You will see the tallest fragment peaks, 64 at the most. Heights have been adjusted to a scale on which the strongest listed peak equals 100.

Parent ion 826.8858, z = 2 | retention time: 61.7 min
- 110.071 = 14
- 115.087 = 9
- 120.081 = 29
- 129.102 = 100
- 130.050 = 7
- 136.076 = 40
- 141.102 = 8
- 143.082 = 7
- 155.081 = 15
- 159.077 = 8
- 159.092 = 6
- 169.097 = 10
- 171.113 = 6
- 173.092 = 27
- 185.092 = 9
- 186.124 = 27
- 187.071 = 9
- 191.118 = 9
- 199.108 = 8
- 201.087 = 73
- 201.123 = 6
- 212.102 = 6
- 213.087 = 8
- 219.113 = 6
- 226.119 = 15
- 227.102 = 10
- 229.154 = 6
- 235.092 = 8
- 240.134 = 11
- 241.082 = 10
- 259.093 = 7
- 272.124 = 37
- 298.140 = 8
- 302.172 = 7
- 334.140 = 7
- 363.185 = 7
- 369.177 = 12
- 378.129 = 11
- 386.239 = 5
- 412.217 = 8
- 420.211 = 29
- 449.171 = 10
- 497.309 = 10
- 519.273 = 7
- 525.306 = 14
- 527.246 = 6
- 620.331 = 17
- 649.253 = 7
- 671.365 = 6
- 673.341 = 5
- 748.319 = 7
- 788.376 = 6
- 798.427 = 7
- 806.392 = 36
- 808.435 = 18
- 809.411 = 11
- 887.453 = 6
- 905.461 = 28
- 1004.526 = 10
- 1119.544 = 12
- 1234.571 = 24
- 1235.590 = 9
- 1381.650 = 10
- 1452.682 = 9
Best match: AEAFDDVVGETVGKTD
Est. probability: 99%
Molecular formula: C70H109N17O29 | Precursor error: -0.4 ppm | Intensity explained: 52% | Bond coverage: 12 of 15 | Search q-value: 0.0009 | Protein match: Microtubule-associated protein 4 (MAP4, P27816) | Protein positions: 31-46 | Species: Homo sapiens | Precursor neutral mass: 1651.757 Da | Order not fixed by the main ion series: A1-E2, G9-E10, T15-D16
Ions assigned:
m/z 120.08: F immonium
m/z 159.08: internal GE-CO
m/z 173.09: a2
m/z 186.12: internal GK
m/z 187.07: internal GE
m/z 191.12: internal AF-CO
m/z 201.09: b2
m/z 201.12: internal TV
m/z 219.11: internal AF
m/z 235.09: y2
m/z 272.12: b3
m/z 334.14: internal AFD
m/z 363.19: y3
m/z 378.13: internal FDD
m/z 386.24: internal TVGK
m/z 420.21: y4
m/z 519.27: y5
m/z 620.33: y6
m/z 649.25: b6
m/z 748.32: b7
m/z 788.38: y8-H2O
m/z 806.39: y8
m/z 887.45: y9-H2O
m/z 905.46: y9
m/z 1004.53: y10
m/z 1119.54: y11
m/z 1234.57: y12
m/z 1381.65: y13
m/z 1452.68: y14

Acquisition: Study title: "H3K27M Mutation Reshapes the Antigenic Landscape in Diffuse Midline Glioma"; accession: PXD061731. The sample was taken from Homo sapiens. Experimental condition: strain: BT245; material: cells; genotype: H3K27M knockout (mutant H3F3A allele disrupted); health: diffuse midline glioma, H3K27-altered; treatment: untreated; medium: tumour stem medium; extract: HLA class I immunoprecipitation (W6/32). The experiment did not involve protease digestion of the sample. Instrument used: Orbitrap Exploris 480. Fragmentation used: HCD.